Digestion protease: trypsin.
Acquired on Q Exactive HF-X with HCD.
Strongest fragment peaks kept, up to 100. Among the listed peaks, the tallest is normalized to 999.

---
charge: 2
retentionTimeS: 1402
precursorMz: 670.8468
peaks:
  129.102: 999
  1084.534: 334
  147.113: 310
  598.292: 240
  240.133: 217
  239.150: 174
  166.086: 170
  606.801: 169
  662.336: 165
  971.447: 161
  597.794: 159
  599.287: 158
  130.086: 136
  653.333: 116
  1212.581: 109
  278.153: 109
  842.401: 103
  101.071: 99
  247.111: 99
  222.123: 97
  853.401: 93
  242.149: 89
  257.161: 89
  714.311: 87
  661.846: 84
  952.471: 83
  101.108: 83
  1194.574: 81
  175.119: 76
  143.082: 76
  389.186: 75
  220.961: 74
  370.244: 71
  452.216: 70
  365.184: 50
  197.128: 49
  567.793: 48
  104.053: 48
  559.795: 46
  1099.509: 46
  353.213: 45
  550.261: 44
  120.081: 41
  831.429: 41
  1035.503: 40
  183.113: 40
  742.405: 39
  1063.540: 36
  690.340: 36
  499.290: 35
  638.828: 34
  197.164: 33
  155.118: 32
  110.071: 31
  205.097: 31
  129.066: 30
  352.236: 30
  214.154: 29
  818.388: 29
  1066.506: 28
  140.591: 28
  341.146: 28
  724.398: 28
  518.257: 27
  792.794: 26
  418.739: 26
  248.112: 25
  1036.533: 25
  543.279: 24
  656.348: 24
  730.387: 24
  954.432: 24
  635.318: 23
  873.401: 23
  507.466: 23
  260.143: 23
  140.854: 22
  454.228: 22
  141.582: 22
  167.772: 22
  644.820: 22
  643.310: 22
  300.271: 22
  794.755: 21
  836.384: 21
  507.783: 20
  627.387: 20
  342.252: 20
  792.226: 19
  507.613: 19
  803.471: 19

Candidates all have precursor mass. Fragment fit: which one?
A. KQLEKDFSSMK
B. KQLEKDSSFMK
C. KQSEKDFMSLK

KQLEKDFSSMK, option A. In terms of matched b and y ions, the counts are 19 for A, 17 for B and 7 for C.

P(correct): 0.99
Assignments:
- y1, 147.113
- y2, 278.153
- y3, 365.184
- y4, 452.216
- y5, 599.287
- y6, 714.311
- y7, 842.401
- y8, 971.447
- y9, 1084.534
- y10, 1212.581
- y10++, 606.801
- b2, 257.161
- b3, 370.244
- b4, 499.290
- b5, 627.387
- b6, 742.405
- b9, 1063.540
- b10, 1194.574
- b10++, 597.794
- y1-H2O, 129.102
- y1-NH3, 130.086
- y2-H2O, 260.143
- y8-NH3, 954.432
- y10-NH3++, 598.292
- b2-H2O, 239.150
- b2-NH3, 240.133
- b3-H2O, 352.236
- b3-NH3, 353.213
- b6-H2O, 724.398
- a1, 101.108
- a3, 342.252
- precursor-H2O++, 661.846
- precursor-NH3++, 662.336
- QL-CO internal, 214.154
- QL internal, 242.149
- imm. Q, 101.071
- imm. M, 104.053
- imm. F, 120.081